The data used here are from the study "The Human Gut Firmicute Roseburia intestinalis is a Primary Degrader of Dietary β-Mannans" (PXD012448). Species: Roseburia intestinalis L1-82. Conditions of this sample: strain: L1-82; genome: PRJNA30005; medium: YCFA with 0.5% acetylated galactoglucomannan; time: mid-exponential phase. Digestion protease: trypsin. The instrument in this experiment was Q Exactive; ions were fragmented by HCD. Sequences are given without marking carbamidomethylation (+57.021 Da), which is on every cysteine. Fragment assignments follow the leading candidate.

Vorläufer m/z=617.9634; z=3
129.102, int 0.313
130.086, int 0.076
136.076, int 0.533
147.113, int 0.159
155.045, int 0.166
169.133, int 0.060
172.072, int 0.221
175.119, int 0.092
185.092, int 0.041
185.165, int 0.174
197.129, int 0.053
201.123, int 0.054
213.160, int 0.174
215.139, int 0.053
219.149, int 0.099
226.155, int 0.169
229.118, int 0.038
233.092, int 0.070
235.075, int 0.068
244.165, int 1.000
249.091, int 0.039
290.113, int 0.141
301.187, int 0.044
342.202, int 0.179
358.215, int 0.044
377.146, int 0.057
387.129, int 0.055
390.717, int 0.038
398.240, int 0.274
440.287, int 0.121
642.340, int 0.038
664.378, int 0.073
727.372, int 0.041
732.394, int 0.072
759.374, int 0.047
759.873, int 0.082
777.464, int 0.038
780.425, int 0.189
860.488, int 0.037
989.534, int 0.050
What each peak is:
129.102: y1-H2O
130.086: y1-NH3
136.076: immonium Y
147.113: y1
155.045: b2-NH3
169.133: internal PV-CO
172.072: b2
197.129: internal PV
226.155: y2-H2O
235.075: internal SM(+15.99)
244.165: y2
440.287: y4
642.340: y10++
727.372: y12-CH4SO++
732.394: y6
759.374: y12++
759.873: y12++ isotope
860.488: y7
989.534: y8
Leading candidate: GNYSM(+15.99)FFEKYEPVPK
Confidence in the match: 99%
PTMs: oxidation on M5
Matched intensity: 63%
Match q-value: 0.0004
Precursor neutral mass: 1850.868 Da
Stretches of unproven order: G1-N2, S4-M5, Y10-E11, P12-V13